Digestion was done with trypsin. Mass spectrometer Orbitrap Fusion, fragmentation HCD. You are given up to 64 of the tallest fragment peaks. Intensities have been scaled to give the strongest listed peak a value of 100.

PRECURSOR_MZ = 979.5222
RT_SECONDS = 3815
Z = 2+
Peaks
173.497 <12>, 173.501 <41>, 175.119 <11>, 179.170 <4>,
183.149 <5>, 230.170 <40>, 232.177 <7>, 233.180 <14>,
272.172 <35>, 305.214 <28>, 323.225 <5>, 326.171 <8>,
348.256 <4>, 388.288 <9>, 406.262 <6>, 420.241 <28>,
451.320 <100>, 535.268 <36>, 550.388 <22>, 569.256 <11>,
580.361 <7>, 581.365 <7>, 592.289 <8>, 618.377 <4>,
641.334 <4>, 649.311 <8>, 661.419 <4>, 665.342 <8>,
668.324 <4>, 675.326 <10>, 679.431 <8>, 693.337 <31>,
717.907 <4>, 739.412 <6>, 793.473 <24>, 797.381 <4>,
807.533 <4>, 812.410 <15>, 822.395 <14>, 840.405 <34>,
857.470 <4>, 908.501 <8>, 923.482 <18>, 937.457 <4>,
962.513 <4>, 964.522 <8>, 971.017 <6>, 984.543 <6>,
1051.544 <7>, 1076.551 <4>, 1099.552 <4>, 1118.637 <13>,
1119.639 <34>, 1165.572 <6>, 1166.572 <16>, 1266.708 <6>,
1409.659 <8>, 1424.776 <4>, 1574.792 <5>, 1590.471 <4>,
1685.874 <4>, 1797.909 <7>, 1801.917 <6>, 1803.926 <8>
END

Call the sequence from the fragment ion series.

Neutral precursor mass: 1957.030 Da, from m/z 979.5222 at charge 2+.

y ions: C-terminus first, starting mass water plus a proton (19.018):
y1 451.320: +432.302 = K(+304.21)
y2 550.388: +99.068 = V
y3 679.431: +129.043 = E
y4 793.473: +114.042 = N
y5 908.501: +115.028 = D
y7 1118.637: +210.136 = a gap that fits L/I + P (order open)
MH+ minus the last y ion: 839.40 = an unread stretch

From a start of one proton (1.007), the b ions read from the N-terminal end:
b1 420.241: +419.234 = D with the terminal +304.21
b2 535.268: +115.027 = D
b3 592.289: +57.021 = G
b4 693.337: +101.048 = T
b5 840.405: +147.068 = F
b6 937.457: +97.052 = P
b8 1165.572: +228.115 = a gap that fits D + L/I, or E + V (order open)

The complement of y 908.501 lies 113.09 from b 937.457: L/I

It matches (tmtpro)-DDGTFPLDNEVK(tmtpro), which is 1957.029 Da by calculation. The mass differences alone cannot distinguish L from I.

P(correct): 99%
Fragment matches: tag ion at 305.214, int PLD at 326.171, b1 at 420.241, y1 at 451.320, b2 at 535.268, y2 at 550.388, int PLDNE at 569.256, b3 at 592.289, y3-H2O at 661.419, a4 at 665.342, int PLDNEV at 668.324, b4-H2O at 675.326, y3 at 679.431, b4 at 693.337, y4 at 793.473, a5 at 812.410, b5-H2O at 822.395, b5 at 840.405, y5 at 908.501, b6 at 937.457, precursor-NH3(2+) at 971.017, y7 at 1118.637, b8 at 1165.572